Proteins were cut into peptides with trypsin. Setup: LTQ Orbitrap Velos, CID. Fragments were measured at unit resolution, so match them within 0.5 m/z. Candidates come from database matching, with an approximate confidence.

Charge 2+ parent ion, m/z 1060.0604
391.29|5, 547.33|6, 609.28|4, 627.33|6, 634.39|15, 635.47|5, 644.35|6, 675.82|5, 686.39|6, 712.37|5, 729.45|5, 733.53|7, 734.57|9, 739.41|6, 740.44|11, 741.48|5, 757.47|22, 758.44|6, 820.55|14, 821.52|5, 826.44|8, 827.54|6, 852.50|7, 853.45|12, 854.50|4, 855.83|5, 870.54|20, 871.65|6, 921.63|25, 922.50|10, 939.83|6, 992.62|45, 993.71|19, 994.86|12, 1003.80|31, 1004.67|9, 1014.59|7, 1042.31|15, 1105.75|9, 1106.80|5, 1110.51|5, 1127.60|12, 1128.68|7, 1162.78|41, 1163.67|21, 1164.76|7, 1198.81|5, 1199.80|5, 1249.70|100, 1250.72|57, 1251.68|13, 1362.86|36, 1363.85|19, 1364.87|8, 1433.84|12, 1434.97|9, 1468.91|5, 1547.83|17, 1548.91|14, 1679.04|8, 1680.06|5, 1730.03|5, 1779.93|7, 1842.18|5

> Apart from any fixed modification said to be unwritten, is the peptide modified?
Nope.

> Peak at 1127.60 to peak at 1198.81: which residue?
The observed gap, 71.21, agrees with the residue mass of alanine (A), 71.04.

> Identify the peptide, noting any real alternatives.
IPETMNAISGLATSVSGVLMK
P(correct): 99%

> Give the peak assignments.
391.29  y3
547.33  y5
634.39  y6
635.47  y6 M+1
686.39  b6
729.45  a7
733.53  y7
739.41  b7-18
740.44  b7-17
741.48  b7-17 M+1
757.47  b7
758.44  b7 M+1
820.55  y8
821.52  y8 M+1
852.50  b8-18
853.45  b8-17
854.50  b8-17 M+1
870.54  b8
871.65  b8 M+1
921.63  y9
922.50  y9 M+1
992.62  y10
993.71  y10 M+1
1003.80  y20^2+
1014.59  b10
1105.75  y11
1106.80  y11 M+1
1127.60  b11
1128.68  b11 M+1
1162.78  y12
1163.67  y12 M+1
1198.81  b12
1199.80  b12 M+1
1249.70  y13
1250.72  y13 M+1
1362.86  y14
1363.85  y14 M+1
1433.84  y15
1434.97  y15 M+1
1468.91  b15-17
1547.83  y16
1548.91  y16 M+1
1679.04  y17
1680.06  y17 M+1
1779.93  y18
1842.18  b19

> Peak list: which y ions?
y3, y5, y6, y7, y8, y9, y10, y11, y12, y13, y14, y15, y16, y17, y18 and y20.